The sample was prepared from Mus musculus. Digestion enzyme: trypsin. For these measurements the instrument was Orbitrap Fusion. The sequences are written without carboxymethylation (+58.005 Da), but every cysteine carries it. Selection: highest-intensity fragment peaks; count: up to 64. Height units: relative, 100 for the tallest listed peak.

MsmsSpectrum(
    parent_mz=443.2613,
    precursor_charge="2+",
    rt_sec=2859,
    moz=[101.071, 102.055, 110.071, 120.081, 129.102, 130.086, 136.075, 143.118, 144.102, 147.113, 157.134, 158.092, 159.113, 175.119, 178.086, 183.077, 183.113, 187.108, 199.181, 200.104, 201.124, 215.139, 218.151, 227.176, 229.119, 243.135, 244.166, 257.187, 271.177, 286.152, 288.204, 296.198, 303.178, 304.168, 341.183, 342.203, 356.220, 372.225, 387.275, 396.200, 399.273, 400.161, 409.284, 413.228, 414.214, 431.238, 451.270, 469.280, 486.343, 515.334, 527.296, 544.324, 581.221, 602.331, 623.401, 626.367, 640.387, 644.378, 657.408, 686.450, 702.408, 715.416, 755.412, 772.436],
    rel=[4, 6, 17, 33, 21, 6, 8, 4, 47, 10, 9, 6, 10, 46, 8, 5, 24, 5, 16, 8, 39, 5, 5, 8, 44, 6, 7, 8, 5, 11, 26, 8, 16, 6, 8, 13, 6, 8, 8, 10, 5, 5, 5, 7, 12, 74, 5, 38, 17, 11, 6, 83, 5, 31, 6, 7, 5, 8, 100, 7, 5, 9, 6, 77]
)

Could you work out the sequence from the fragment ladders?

The 2+ precursor ion, m/z 443.2613, has neutral mass 884.508 Da.

y ions: C-terminus first, starting mass water plus a proton (19.018):
y1 175.119: +156.101 = R
y2 303.178: +128.059 = Q
y3 431.238: +128.060 = Q
y4 544.324: +113.086 = L/I
y5 657.408: +113.084 = L/I
y6 772.436: +115.028 = D
Taking the last y ion from MH+ leaves 113.08 = L/I

b ladder, read from the N-terminal end, beginning with a proton (1.007):
b2 229.119: +228.112 = maybe D + L/I, or E + V, or M + P; order not shown
b3 342.203: +113.084 = L/I

The assignment is LDLLQQR, and calculation gives its mass as 884.508 Da. These steps cannot tell L from I.

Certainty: 0.99
Labelled peaks: 101.07 [immonium Q], 158.09 [y1-NH3+], 175.12 [y1+], 199.18 [LL-CO internal], 201.12 [a2+], 227.18 [LL internal], 229.12 [b2+], 286.15 [y2-NH3+], 303.18 [y2+], 342.20 [b3+], 413.23 [y3-H2O+], 414.21 [y3-NH3+], 431.24 [y3+], 527.30 [y4-NH3+], 544.32 [y4+], 640.39 [y5-NH3+], 657.41 [y5+], 755.41 [y6-NH3+], 772.44 [y6+]